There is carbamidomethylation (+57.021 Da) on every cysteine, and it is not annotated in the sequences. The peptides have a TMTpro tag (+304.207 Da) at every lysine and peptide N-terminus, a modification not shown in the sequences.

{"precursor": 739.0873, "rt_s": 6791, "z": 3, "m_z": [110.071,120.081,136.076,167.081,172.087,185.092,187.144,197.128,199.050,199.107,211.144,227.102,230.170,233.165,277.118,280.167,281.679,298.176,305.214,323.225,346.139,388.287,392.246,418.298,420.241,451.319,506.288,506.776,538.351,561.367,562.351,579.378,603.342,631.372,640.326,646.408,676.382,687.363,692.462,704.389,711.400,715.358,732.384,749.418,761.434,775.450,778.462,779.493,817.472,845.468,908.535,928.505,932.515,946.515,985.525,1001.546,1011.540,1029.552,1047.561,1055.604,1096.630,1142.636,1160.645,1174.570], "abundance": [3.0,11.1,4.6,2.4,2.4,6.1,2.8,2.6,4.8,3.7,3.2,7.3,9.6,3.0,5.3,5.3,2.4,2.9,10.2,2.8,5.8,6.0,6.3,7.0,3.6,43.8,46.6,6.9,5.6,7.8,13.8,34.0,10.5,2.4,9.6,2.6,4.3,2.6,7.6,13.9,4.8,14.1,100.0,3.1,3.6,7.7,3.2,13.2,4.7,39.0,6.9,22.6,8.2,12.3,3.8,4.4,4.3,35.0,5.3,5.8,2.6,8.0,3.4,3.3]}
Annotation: imm. F (120.081); PE-CO internal (199.107); PE internal (227.102); FE internal (277.118); y2-NH3++ (281.679); intact tag (305.214); b1 (392.246); y1 (451.319); b2 (506.288); y2-H2O (561.367); y2-NH3 (562.351); y2 (579.378); b3 (603.342); y3 (692.462); a4 (704.389); b4-NH3 (715.358); b4 (732.384); y4 (779.493); a5 (817.472); b5 (845.468); y5 (908.535); b6-H2O (928.505); b6 (946.515); b7-H2O (1029.552); b7 (1047.561); y6 (1055.604); b8-H2O (1142.636); b8 (1160.645)
Matches:
  SNPELTTLFESIQK - 0.99
Modified residues: only the fixed ones | Calculated mass: 2214.2393 Da | Precursor error: +0.4 ppm | Share of listed intensity explained: 75% | Bond coverage: 13 of 13 | Neutral mass: 2214.240 Da

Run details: The sample originates from Mus musculus. Sample details: material: chondrocytes; extract: total protein (unenriched); fraction: 10. Proteins were cut into peptides with trypsin. Instrument for these spectra: Orbitrap Fusion Lumos.